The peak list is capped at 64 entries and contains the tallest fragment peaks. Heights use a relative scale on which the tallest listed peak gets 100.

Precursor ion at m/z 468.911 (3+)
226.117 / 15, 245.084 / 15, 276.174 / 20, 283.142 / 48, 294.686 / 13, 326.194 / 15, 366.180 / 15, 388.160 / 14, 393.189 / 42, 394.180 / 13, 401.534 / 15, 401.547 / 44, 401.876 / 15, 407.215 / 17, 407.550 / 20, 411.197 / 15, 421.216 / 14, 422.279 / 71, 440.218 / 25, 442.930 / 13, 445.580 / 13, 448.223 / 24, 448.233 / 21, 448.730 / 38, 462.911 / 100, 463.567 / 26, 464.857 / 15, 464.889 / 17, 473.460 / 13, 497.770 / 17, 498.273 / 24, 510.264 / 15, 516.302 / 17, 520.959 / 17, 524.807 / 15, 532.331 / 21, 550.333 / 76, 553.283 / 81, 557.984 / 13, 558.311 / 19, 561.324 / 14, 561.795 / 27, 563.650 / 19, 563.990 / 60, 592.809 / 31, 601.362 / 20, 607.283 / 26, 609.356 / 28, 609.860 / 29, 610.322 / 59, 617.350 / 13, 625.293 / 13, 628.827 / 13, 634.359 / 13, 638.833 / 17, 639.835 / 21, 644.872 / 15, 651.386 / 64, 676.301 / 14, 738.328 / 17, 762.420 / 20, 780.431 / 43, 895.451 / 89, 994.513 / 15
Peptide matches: {"QGPQVDETQFKK": 0.99}
Modifications: none
Calculated monoisotopic mass: 1403.7045 Da
Matched intensity: 57%
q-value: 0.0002
Protein: Aldehyde dehydrogenase, mitochondrial (Aldh2, P47738)
Taxon: Mus musculus
Observed mass: 1403.711 Da
Residues whose order the peaks leave open: F10-K12
Explained peaks:
226.117 → int(PQ)
276.174 → int(FK)
283.142 → b3
326.194 → y5++
393.189 → b4-H2O
407.215 → y10+++
407.550 → y10+++ M+1
411.197 → b4
422.279 → y3
440.218 → int(PQVD)
448.233 → y7++
462.911 → parent-H2O+++
497.770 → y8++
510.264 → b5
550.333 → y4
553.283 → y9-NH3++
561.795 → y9++
607.283 → b6-H2O
610.322 → y10++
625.293 → b6
634.359 → y5-NH3
638.833 → y11++
651.386 → y5
762.420 → y6-H2O
780.431 → y6
895.451 → y7
994.513 → y8

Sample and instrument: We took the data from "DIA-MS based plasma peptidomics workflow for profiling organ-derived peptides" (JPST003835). The sample was prepared from Mus musculus. Conditions of this sample: material: liver; extract: endogenous peptide extract. Keep in mind that nobody digested this sample with a protease before measuring it. The mass spectrometer was timsTOF HT.